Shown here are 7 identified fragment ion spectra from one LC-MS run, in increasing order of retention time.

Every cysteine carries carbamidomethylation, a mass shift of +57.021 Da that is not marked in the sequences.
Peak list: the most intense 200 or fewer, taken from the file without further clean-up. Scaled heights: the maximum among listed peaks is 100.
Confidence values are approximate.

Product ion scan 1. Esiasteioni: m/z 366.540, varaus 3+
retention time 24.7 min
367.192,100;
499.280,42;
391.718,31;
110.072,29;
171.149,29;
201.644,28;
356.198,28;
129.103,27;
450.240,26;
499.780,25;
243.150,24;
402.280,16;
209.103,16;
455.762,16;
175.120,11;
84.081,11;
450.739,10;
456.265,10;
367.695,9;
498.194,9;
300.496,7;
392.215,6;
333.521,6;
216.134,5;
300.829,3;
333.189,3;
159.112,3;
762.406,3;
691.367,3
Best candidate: VVHASSDVRK
Posterior probability: 90%
Protein match: Anti-sigma F factor antagonist (PP_4364, Q88ET9)
Marked peaks: imm K-NH3 84.08 | imm H 110.07 | y1-H2O 129.10 | a2 171.15 | y3++ 201.64 | y3 402.28 | y8++ 450.24 | y8++ iso1 450.74 | y6 691.37 | y7 762.41

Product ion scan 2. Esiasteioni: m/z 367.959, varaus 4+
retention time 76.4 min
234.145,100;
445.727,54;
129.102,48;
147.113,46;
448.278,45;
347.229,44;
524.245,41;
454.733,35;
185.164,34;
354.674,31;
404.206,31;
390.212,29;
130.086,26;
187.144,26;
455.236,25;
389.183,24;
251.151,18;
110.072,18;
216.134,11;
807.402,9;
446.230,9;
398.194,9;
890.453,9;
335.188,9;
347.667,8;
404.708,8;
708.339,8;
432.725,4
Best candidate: LHGRDEVTLTLSK
Posterior probability: 99%
Protein match: DNA-directed RNA polymerase subunit alpha (rpoA, Q88QL1)
Marked peaks: imm H 110.07 | y1-H2O 129.10 | y1-NH3 130.09 | y1 147.11 | y2-H2O 216.13 | y2 234.15 | b2 251.15 | y3 347.23 | b6++ 354.67 | b7++ 404.21 | b7++ iso1 404.71 | b8-H2O++ 445.73 | b8-H2O++ iso1 446.23 | y4 448.28 | b8++ 454.73 | b8++ iso1 455.24 | b6 708.34 | b7 807.40 | b8-H2O 890.45

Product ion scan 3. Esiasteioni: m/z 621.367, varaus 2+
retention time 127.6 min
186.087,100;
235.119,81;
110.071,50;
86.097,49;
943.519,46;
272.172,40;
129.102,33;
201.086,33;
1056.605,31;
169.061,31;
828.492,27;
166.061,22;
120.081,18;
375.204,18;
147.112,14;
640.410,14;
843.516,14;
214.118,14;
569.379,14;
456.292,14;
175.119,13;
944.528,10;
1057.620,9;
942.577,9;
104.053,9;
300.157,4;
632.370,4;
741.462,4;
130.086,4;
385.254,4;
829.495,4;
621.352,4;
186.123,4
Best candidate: EAVVNLKLPMK
Posterior probability: 99%
Protein match: Ribosomal RNA large subunit methyltransferase M (rlmM, Q88L23)
Marked peaks: imm L/I 86.10 | imm M 104.05 | y1-H2O 129.10 | y1-NH3 130.09 | y1 147.11 | b2 201.09 | b3 300.16 | y3 375.20 | y7 843.52 | y8 942.58

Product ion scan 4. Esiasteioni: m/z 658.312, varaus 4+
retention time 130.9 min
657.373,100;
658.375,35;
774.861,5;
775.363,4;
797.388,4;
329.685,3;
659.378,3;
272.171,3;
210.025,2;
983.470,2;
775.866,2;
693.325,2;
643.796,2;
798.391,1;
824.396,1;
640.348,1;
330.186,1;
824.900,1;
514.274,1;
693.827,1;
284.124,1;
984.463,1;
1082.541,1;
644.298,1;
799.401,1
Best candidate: RQQTPADWVYVNHFDDTREPR
Posterior probability: 90%
Protein match: endopeptidase La (PP_0680, Q88Q18)
Marked peaks: y2 272.17 | PAD internal 284.12 | y5++ 329.69 | y5++ iso1 330.19 | b4 514.27 | y5-H2O 640.35 | y10++ 643.80 | y10++ iso1 644.30 | y11++ 693.33 | y11++ iso1 693.83 | y12++ 774.86 | y12++ iso1 775.36 | y12++ iso2 775.87 | b7 797.39 | b7 iso1 798.39 | b7 iso2 799.40 | y13++ 824.40 | y13++ iso1 824.90 | b8 983.47 | b9 1082.54

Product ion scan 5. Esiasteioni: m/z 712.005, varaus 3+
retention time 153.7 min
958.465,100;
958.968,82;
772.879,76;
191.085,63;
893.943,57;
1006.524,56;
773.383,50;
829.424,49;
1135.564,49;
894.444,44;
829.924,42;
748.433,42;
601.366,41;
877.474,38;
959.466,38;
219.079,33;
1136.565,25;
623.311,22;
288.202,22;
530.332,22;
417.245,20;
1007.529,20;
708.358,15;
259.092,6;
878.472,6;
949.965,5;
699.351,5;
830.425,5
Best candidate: SMEEIEQFRADVANGANPR
Posterior probability: 90%
Protein match: Tyrosine--tRNA ligase (tyrS, Q88QQ2)
Marked peaks: a2 191.09 | b2 219.08 | EE internal 259.09 | y7 699.35 | y13++ 708.36 | y14++ 772.88 | y14++ iso1 773.38 | y15++ 829.42 | y15++ iso1 829.92 | y15++ iso2 830.43 | y16++ 893.94 | y16++ iso1 894.44 | y17++ 958.47 | y17++ iso1 958.97 | y17++ iso2 959.47
Likely also present: ASQEEEFALELR/2 at m/z 711.35, with y2 288.20 | y3 417.25 | y4 530.33 | y5 601.37 | y6 748.43 | y7 877.47 | y8 1006.52 | y9 1135.56

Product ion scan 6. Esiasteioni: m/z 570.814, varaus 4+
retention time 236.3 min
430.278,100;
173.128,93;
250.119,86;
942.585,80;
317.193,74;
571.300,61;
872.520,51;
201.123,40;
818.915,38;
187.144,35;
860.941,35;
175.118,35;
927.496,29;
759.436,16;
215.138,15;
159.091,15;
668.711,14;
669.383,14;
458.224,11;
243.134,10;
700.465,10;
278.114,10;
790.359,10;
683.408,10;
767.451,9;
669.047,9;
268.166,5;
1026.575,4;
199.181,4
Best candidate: NYAGVKDPVVDHLLDTLLAAR
Posterior probability: 90%
Protein match: Peptide ABC transporter, periplamic peptide-binding protein (PP_4146, Q88FF1)
Marked peaks: y1 175.12 | TL-CO internal 187.14 | TL internal 215.14 | a2 250.12 | b2 278.11 | y3 317.19 | y4 430.28 | y7 759.44 | b15++ 818.92 | y8 872.52

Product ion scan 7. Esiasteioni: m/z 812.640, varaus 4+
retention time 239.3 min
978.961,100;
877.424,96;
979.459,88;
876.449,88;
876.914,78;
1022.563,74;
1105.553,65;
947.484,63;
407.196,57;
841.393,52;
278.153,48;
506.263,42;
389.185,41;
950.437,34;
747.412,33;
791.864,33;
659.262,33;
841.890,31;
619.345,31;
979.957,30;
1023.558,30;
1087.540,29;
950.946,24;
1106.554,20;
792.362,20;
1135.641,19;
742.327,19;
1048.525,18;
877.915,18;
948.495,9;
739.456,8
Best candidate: NDEKGDPFINESHVVAFGWGTAEQLVEMK
Posterior probability: 99%
Protein match: Phosphoribosylaminoimidazole-succinocarboxamide synthase (purC, Q88NG9)
Marked peaks: y2 278.15 | y3-H2O 389.19 | y3 407.20 | y4 506.26 | y5 619.35 | b6 659.26 | b13++ 742.33 | y6 747.41 | b14++ 791.86 | b14++ iso1 792.36 | b15++ 841.39 | b15++ iso1 841.89 | y7 876.45 | b16++ 876.91 | y8 947.48 | y8 iso1 948.50 | b17++ 950.44 | b17++ iso1 950.95 | b18++ 978.96 | b18++ iso1 979.46 | b18++ iso2 979.96 | y9 1048.53 | y10-H2O 1087.54 | y10 1105.55 | y10 iso1 1106.55

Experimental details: The sample material stems from Pseudomonas putida KT2440. Sample details: strain: PaW85 (KT2440 isogenic); material: whole cells; genotype: rluA deletion; medium: M9 glucose + casamino acids; time: mid-log phase. The peptides come from proteins digested with trypsin. The instrument was LTQ Orbitrap XL.